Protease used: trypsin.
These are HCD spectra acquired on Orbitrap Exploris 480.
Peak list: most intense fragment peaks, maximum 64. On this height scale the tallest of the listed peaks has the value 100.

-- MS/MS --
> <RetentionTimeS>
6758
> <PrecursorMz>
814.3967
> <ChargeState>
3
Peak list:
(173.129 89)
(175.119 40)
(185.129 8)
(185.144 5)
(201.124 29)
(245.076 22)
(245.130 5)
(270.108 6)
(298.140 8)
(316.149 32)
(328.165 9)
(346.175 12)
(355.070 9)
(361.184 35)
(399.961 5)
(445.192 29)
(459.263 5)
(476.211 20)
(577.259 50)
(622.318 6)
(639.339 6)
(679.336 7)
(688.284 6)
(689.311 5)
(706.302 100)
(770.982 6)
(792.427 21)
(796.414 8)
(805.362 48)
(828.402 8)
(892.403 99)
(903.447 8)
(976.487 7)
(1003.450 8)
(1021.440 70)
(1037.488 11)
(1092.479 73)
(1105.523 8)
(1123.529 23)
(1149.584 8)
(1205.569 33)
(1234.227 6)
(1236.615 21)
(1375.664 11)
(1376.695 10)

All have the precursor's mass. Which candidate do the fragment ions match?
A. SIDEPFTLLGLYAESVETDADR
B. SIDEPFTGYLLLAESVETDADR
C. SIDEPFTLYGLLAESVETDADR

C, that is, SIDEPFTLYGLLAESVETDADR.

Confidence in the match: secure
Annotation: 173.129 is a2, 175.119 is y1, 185.129 is internal LA, 201.124 is b2, 245.076 is internal DE, 245.130 is internal PF, 298.140 is b3-18, 316.149 is b3, 328.165 is internal PFT-18, 346.175 is internal PFT, 361.184 is y3, 445.192 is b4, 459.263 is internal PFTL, 476.211 is y4, 577.259 is y5, 679.336 is y13-18(2+), 688.284 is y6-18, 689.311 is b6, 706.302 is y6, 805.362 is y7, 892.403 is y8, 903.447 is b8, 1021.440 is y9, 1092.479 is y10, 1105.523 is b10-18, 1123.529 is b10, 1205.569 is y11, 1236.615 is b11, 1375.664 is y13